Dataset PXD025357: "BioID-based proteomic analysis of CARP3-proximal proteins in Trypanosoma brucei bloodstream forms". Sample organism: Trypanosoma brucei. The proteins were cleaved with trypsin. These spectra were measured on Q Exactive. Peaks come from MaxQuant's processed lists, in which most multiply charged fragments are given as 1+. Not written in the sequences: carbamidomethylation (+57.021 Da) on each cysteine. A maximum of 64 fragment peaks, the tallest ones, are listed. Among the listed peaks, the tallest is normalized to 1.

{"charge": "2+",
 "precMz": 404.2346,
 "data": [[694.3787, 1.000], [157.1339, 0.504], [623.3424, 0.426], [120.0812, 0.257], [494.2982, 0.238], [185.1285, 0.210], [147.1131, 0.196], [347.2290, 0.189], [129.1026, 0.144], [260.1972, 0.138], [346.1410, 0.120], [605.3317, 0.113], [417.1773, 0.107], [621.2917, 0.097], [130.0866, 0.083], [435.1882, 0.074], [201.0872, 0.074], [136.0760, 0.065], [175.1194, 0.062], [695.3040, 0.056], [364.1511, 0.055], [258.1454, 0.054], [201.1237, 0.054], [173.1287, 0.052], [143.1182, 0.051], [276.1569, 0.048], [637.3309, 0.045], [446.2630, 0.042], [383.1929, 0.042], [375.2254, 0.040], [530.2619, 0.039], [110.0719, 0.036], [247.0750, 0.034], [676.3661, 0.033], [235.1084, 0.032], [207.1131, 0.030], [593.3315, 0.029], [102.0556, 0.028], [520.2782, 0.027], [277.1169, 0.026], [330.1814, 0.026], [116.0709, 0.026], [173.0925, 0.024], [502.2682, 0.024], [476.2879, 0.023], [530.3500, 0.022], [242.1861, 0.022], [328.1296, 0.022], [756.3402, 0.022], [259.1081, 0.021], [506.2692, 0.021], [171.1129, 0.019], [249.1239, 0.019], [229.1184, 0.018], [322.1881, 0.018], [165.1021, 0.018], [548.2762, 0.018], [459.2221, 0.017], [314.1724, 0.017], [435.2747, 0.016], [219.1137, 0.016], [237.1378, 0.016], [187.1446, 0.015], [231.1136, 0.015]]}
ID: IAEFSLK 99%
Mods: none
Theoretical neutral mass: 806.4538 Da
Precursor error: +1.0 ppm
Share of listed intensity explained: 79%
Backbone bonds with an ion: 6 of 6
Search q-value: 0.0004
Protein match: Lysine decarboxylase-like protein (Tb05.30H13.580, Q57VB7)
Position in protein: 129-135
Protein's organism: Trypanosoma brucei
Peaks accounted for:
y1	147.1131
y2	260.1972
y3	347.2290
y4	494.2982
y5	623.3424
y6	694.3787
b2	185.1285
b3	314.1724
b5	548.2762
y1-H2O	129.1026
y1-NH3	130.0866
y2-H2O	242.1861
y4-H2O	476.2879
y5-H2O	605.3317
y6-H2O	676.3661
b5-H2O	530.2619
a2	157.1339
a5	520.2782
int(AE-CO)	173.0925
int(SL-CO)	173.1287
int(AE)	201.0872
int(SL)	201.1237
int(FS-CO)	207.1131
int(FS)	235.1084
int(EF-CO)	249.1239
int(EF-H2O)	259.1081
int(EF)	277.1169
int(EFS-H2O)	346.1410
int(EFS)	364.1511
int(AEFS)	435.1882
E immonium	102.0556
F immonium	120.0812